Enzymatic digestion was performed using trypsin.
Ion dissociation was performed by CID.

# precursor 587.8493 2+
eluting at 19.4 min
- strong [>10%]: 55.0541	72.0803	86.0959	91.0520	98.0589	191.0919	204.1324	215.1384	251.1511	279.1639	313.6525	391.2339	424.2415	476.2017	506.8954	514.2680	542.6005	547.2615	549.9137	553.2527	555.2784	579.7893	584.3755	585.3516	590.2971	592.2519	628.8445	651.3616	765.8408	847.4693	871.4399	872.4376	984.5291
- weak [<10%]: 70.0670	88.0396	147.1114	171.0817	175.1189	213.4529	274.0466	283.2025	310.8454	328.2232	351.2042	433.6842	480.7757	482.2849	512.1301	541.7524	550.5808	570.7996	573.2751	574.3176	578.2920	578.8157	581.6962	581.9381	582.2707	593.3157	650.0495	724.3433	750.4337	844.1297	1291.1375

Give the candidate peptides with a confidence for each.
1. TLLPVPEHLR [very strong, 98%]

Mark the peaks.
imm(P) 70.0670; imm(V) 72.0803; imm(L/I) 86.0959; y1 175.1189; b2 215.1384; b3 328.2232; y7++ 424.2415; y8++ 480.7757; y5 651.3616; b7 750.4337; y7 847.4693

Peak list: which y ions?
y1, y5, y7 and y8.

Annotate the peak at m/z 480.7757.
Ion y8++ is the peak at m/z 480.7757: the last 8 residues (LPVPEHLR), charge 2+.

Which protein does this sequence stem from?
Dynein axonemal heavy chain 17 (DNAH17, A0A9L0S2Z6), residues 160 to 169.

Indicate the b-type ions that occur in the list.
b2, b3 and b7.